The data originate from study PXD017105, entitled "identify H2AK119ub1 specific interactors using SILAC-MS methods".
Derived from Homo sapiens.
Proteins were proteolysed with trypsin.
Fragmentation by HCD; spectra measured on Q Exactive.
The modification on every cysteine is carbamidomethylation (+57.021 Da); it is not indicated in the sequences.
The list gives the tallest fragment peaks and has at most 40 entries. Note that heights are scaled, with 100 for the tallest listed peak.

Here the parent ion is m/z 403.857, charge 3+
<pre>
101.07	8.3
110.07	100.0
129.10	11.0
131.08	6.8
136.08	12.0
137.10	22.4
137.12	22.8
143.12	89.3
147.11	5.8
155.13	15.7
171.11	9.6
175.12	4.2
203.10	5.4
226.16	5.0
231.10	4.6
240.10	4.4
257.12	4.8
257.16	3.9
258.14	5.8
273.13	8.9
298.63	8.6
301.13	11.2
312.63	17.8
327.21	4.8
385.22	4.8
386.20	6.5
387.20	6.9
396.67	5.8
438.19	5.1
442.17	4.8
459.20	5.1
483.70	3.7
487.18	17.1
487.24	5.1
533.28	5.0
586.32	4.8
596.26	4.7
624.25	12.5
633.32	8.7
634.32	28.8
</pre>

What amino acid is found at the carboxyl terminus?
It is lysine (K).

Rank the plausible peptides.
HYGEHVCTAK[Label:13C(6)15N(2)], 99%

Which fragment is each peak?
H immonium (110.07) | y1-H2O (137.12) | b5²⁺ (312.63) | b4 (487.18) | y1 (155.13) | b5 (624.25) | Y immonium (136.08) | b2 (301.13) | a2 (273.13) | a4 (459.20) | y4 (487.24) | y2 (226.16) | b7²⁺ (442.17) | y3 (327.21) | y5 (586.32) | a5 (596.26) | b8-H2O²⁺ (483.70)